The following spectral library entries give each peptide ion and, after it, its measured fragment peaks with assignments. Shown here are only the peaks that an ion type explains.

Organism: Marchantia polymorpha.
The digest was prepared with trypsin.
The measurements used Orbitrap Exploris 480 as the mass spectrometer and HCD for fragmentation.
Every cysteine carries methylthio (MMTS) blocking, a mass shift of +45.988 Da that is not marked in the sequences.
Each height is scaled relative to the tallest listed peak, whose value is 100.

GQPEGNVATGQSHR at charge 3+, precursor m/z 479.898
158.09/18 [a2]
169.06/69 [b2-NH3]
172.07/14 [int(GN)]
175.12/32 [y1]
186.09/70 [b2]
199.11/39 [int(PE-CO)]
227.10/45 [int(PE)]
284.12/11 [int(PEG)]
312.18/16 [y2]
398.17/38 [int(PEGN)]
399.21/14 [y3]
497.23/29 [int(PEGNV)]
527.27/10 [y4]
568.27/8 [int(PEGNVA)]
578.28/11 [y11²⁺]
584.29/41 [y5]
617.80/9 [y12-H2O²⁺]
626.80/23 [y12²⁺]
668.31/12 [y6-NH3]
685.33/84 [y6]
738.37/15 [y7-H2O]
756.37/100 [y7]
855.44/20 [y8]
1026.51/47 [y10]
1155.55/24 [y11]
Posterior probability: 0.99